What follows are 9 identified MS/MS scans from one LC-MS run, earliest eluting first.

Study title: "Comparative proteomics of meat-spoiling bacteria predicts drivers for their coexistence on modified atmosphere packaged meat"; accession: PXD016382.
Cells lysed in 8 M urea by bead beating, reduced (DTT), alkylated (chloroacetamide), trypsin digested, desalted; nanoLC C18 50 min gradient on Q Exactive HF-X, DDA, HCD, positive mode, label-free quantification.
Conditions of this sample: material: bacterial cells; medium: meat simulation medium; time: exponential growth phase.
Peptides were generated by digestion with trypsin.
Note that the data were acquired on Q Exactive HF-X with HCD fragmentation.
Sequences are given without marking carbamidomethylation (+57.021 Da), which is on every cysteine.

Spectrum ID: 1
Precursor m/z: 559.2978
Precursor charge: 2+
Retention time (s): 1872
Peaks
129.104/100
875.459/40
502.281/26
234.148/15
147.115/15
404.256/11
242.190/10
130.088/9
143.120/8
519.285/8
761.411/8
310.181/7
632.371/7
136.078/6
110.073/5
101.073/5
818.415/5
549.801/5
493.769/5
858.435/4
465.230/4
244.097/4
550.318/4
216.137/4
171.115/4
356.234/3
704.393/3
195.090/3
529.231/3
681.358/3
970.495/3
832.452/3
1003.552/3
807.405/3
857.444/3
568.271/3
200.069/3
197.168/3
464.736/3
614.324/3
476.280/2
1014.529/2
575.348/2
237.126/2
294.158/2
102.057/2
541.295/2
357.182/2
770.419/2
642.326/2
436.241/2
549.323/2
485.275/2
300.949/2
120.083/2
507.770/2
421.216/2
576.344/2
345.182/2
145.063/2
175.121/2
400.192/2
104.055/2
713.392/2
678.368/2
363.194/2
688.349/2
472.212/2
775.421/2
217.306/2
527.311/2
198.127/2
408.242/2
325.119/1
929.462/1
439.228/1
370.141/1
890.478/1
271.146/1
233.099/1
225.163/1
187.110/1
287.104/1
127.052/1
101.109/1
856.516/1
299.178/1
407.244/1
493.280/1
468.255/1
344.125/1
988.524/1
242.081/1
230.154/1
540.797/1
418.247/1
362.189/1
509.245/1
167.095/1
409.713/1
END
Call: GLQHIEEYK selected as M+1
Reliability: high, 99%
Calculated mass: 1115.5611 Da
Neutral mass: 1116.581 Da (M+1 peak)
Explained peaks: Q immonium 101.073, K immonium 101.109, E immonium 102.057, H immonium 110.073, y1-H2O 129.104, y1-NH3 130.088, Y immonium 136.078, a2 143.120, y1 147.115, b2 171.115, b3 299.178, y2 310.181, a4 408.242, y6^2 409.713, y3-H2O 421.216, b4 436.241, y3 439.228, y7-H2O^2 464.736, y7-NH3^2 465.230, b5 549.323, y4 568.271, b6 678.368, y5 681.358, b7 807.405, y6 818.415

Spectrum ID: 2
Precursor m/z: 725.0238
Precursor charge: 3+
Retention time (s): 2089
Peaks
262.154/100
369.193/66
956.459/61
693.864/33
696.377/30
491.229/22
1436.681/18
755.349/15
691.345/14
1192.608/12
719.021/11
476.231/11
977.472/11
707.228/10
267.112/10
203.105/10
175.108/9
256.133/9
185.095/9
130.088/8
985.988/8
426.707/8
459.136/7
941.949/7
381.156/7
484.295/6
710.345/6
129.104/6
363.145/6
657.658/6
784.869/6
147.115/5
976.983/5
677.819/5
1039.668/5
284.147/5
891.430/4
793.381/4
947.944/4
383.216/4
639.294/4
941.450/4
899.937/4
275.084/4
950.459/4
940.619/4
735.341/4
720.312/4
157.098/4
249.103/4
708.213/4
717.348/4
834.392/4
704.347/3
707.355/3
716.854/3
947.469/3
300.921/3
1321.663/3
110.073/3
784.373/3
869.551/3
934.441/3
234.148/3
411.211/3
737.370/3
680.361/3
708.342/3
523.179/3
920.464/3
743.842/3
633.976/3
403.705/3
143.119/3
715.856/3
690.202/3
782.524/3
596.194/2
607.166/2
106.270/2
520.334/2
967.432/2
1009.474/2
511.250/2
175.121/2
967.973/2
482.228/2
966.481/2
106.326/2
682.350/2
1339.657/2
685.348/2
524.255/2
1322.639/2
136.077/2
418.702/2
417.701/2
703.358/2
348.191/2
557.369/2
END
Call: TTATNVVAYRDEN(deam)GRFDSR
Reliability: high, 99%
Calculated mass: 2172.0196 Da
Neutral mass: 2172.050 Da
Explained peaks: Y immonium 136.077, a2 175.108, y1 175.121, b2-H2O 185.095, b2 203.105, b3-H2O 256.133, y2 262.154, y6^2 369.193, y7-H2O^2 417.701, y7^2 426.707, int. N(deam)GRF 476.231, y8-H2O^2 482.228, y8^2 491.229, y4 524.255, y16^3 633.976, y17^3 657.658, y5 680.361, y18^3 691.345, p-H2O^3 719.021, y12-NH3^2 735.341, y6 737.370, y12^2 743.842, y13-H2O^2 784.373, y13-NH3^2 784.869, y13^2 793.381, y7-H2O 834.392, y15-NH3^2 891.430, y15^2 899.937, y16-H2O^2 941.450, y16-NH3^2 941.949, b17-NH3^2 947.944, y16^2 950.459, b17^2 956.459, y17-H2O^2 976.983, y17-NH3^2 977.472, y17^2 985.988, b11 1192.608, b12 1321.663, b13 1436.681

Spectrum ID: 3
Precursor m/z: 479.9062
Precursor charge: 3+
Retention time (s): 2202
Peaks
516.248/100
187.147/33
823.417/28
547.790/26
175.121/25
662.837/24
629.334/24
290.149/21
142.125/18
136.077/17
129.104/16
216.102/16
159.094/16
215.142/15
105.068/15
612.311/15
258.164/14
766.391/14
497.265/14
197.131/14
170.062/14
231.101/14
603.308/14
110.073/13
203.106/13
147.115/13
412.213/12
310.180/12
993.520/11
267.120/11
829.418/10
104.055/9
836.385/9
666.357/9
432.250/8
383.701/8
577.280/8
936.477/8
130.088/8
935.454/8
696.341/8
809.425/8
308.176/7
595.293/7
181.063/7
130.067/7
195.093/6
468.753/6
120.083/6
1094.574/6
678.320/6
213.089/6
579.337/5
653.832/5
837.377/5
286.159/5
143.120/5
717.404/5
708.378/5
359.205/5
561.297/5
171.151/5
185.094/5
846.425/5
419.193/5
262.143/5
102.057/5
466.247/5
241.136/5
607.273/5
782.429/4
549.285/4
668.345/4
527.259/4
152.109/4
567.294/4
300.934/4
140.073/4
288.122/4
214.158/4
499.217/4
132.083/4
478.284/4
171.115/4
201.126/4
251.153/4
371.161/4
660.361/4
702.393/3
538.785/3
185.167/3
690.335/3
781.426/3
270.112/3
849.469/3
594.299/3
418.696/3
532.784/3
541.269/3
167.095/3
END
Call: WEGAGSFNVRGEK selected as M+1
Reliability: fairly high, 90%
Calculated mass: 1435.6844 Da
Neutral mass: 1436.697 Da (M+1 peak)
Explained peaks: E immonium 102.057, F immonium 120.083, y1-H2O 129.104, y2-NH3^2 130.067, y1-NH3 130.088, y1 147.115, W immonium 159.094, y3^2 167.095, y8^2 468.753, y9^2 497.265, y10^2 532.784, y11^2 561.297, y6 702.393, y7 849.469, y9 993.520

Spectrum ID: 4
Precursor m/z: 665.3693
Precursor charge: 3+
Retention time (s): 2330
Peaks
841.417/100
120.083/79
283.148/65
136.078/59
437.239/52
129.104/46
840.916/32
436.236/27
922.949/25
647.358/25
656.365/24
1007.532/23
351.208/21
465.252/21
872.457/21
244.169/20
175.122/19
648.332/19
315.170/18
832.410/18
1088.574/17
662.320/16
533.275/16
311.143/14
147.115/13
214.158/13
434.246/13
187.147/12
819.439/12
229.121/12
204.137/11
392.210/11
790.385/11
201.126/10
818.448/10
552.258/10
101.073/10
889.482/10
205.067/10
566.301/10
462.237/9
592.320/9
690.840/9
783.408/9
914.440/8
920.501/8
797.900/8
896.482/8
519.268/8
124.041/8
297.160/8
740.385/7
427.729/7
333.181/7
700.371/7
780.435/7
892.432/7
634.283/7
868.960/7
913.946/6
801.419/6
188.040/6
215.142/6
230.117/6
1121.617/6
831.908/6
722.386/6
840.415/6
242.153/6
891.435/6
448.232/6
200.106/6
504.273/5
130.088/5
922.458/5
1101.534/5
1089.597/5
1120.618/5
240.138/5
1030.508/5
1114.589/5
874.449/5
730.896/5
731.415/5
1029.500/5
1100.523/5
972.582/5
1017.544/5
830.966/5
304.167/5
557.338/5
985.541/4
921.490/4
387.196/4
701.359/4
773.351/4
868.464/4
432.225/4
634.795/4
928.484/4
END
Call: KQVADSATAISTNIMKGEK selected as M+2
Reliability: fairly high, 90%
Calculated mass: 1991.0357 Da
Source protein: Protein DltD (dltD, A0A7Z8CYP8)
Neutral mass: 1993.086 Da (M+2 peak)
Explained peaks: Q immonium 101.073, b2-H2O^2 120.083, y1-H2O 129.104, y1-NH3 130.088, y1 147.115, b2-NH3 240.138, b6^2 315.170, y3 333.181, b8-H2O^2 392.210, b9-H2O^2 427.729, y9^2 504.273, y5 592.320, b7 700.371, y15^2 783.408, b8 801.419, y17^2 868.464, y17^2 iso1 868.960, b9 872.457, y8 920.501, b10 985.541, y9 1007.532, y10 1120.618, y10 iso1 1121.617

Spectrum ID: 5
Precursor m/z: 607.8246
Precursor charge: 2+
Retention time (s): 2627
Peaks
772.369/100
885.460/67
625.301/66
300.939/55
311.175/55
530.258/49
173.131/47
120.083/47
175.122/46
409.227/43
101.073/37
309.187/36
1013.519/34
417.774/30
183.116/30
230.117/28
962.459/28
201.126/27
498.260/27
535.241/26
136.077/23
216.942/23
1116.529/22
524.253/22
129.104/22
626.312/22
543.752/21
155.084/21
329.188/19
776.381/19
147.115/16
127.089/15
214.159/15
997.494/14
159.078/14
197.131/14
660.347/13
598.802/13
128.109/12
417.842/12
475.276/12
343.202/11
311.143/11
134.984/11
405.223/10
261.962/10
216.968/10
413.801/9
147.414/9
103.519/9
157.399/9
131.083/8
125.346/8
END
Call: VTQLFTDAYR selected as M+1
Reliability: high, 99%
Calculated mass: 1212.6139 Da
Source protein: ATP-dependent helicase/nuclease subunit A (addA, A0A7Z8G4J8)
Neutral mass: 1213.635 Da (M+1 peak)
Explained peaks: Q immonium 101.073, F immonium 120.083, Y immonium 136.077, a2 173.131, y1 175.122, b2-H2O 183.116, b2 201.126, int. TQ 230.117, b3-H2O 311.175, b3 329.188, int. TQL 343.202, y3 409.227, y8-H2O^2 498.260, y4 524.253, p-NH3^2 598.802, y5 625.301, y6 772.369, y7 885.460, y8 1013.519

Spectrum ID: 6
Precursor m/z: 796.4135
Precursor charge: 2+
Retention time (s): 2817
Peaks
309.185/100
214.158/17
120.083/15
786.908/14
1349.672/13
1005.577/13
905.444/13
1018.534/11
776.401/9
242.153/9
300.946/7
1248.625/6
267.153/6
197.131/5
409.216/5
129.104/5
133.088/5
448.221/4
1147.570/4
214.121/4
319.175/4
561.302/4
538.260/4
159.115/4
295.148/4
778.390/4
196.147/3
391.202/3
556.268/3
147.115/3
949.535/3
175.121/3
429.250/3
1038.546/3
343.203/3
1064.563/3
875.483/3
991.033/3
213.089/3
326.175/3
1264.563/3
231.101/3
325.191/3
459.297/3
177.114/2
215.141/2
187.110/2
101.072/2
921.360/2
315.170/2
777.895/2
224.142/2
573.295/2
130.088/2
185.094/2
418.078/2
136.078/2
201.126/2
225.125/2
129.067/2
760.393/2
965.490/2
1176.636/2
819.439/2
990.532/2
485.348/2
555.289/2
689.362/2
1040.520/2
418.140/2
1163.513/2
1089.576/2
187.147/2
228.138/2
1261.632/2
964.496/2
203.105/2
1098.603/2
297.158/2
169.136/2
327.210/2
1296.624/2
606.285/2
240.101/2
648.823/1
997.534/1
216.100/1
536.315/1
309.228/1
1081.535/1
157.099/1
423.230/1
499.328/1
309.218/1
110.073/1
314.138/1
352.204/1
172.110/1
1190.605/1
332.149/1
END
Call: QITTEIESQIESGR selected as M+1
Reliability: high, 99%
Calculated mass: 1589.7897 Da
Neutral mass: 1590.812 Da (M+1 peak)
Explained peaks: a1 101.072, y1 175.121, a2 214.158, b2-H2O 224.142, b2-NH3 225.125, b2 242.153, int. TTE-H2O 314.138, y3 319.175, b3-H2O 325.191, b3-NH3 326.175, int. TTE 332.149, b3 343.203, y4 448.221, b5-H2O 555.289, b5-NH3 556.268, y5 561.302, b5 573.295, y6 689.362, y7 776.401, p-H2O^2 786.908, y8 905.444, y9 1018.534, y10 1147.570, y11 1248.625, y12 1349.672

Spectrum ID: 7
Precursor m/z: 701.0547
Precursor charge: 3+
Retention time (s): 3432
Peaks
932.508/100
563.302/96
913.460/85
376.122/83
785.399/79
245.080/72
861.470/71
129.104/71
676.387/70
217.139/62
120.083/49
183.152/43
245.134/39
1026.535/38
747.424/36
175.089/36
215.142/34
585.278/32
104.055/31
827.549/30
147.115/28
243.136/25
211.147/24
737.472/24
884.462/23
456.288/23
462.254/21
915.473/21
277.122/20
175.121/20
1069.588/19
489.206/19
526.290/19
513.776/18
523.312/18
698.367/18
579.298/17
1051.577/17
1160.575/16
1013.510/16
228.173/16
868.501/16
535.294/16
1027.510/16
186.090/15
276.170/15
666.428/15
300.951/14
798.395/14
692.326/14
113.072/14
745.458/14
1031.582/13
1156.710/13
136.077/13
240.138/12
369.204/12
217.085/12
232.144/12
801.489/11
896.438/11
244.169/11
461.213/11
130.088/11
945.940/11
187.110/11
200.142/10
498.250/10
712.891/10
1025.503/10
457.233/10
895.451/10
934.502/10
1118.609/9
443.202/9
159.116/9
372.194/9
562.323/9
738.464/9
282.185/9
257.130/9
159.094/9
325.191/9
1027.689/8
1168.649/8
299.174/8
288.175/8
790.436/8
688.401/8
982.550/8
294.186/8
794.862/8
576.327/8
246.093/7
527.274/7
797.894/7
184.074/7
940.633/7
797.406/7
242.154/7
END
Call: VKLDPIAMNSVANAITWTR selected as M+1
Reliability: high, 99%
Calculated mass: 2099.1197 Da
Neutral mass: 2100.142 Da (M+1 peak)
Explained peaks: M immonium 104.055, W immonium 159.094, y1 175.121, b2-NH3 211.147, b2 228.173, int. ANA 257.130, y2 276.170, int. PIA 282.185, int. NAI 299.174, int. NSVA 372.194, b4 456.288, y3 462.254, b10-H2O^2 526.290, int. PIAMN 527.274, b10^2 535.294, y4 563.302, b6 666.428, y5 676.387, b14^2 712.891, b7 737.472, y6 747.424, y7 861.470, b8 868.501, y8-NH3 915.473, y8 932.508, b9 982.550, y9 1031.582, b10-H2O 1051.577, b10 1069.588, y10 1118.609, b11 1168.649

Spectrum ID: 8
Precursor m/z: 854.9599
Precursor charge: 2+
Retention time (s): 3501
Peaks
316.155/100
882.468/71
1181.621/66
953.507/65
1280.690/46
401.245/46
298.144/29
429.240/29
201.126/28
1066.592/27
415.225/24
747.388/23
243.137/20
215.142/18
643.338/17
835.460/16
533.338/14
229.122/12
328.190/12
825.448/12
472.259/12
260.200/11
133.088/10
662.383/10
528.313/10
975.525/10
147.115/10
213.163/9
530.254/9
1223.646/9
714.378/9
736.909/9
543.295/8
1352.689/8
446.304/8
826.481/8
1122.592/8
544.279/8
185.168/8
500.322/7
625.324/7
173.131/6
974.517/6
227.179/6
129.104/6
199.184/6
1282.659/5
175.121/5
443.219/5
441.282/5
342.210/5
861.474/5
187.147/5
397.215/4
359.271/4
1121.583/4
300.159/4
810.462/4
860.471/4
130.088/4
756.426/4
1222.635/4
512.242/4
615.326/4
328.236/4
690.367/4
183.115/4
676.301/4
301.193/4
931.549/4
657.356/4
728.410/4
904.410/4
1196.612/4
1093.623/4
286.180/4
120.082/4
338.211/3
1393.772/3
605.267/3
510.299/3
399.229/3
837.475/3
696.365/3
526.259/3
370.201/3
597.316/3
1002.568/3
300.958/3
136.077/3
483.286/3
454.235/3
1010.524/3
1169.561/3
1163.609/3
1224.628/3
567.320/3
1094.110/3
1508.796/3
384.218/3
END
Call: ELIETFNIGFAPAER selected as M+2
Reliability: fairly high, 90%
Calculated mass: 1705.8675 Da
Source protein: DNA primase (dnaG, A0A7Z8G463)
Neutral mass: 1707.905 Da (M+2 peak)
Explained peaks: F immonium 120.082, y1 175.121, a2 215.142, b2 243.137, b3-H2O 338.211, y4 472.259, y5 543.295, y6 690.367, y7 747.388, y8 860.471, y8 iso1 861.474, y9 974.517, y9 iso1 975.525, y10 1121.583, y10 iso1 1122.592, y11 1222.635, y11 iso1 1223.646

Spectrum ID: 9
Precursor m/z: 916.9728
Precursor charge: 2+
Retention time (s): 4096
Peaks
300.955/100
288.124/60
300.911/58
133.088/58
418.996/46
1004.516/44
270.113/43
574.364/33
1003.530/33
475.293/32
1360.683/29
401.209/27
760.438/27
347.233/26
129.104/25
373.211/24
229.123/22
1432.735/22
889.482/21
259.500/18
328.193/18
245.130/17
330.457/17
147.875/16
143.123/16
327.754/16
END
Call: ATDLADELNEWVQSIK selected as M+1
Reliability: high, 99%
Calculated mass: 1830.9000 Da
Source protein: Glutamyl-tRNA reductase (hemA, A0A7Z8CY61)
Neutral mass: 1831.931 Da (M+1 peak)
Explained peaks: y1-H2O 129.104, b3-H2O 270.113, b3 288.124, y3 347.233, a4 373.211, b4 401.209, y4 475.293, y5 574.364, y6 760.438, y7 889.482, y8 1003.530, y11 1360.683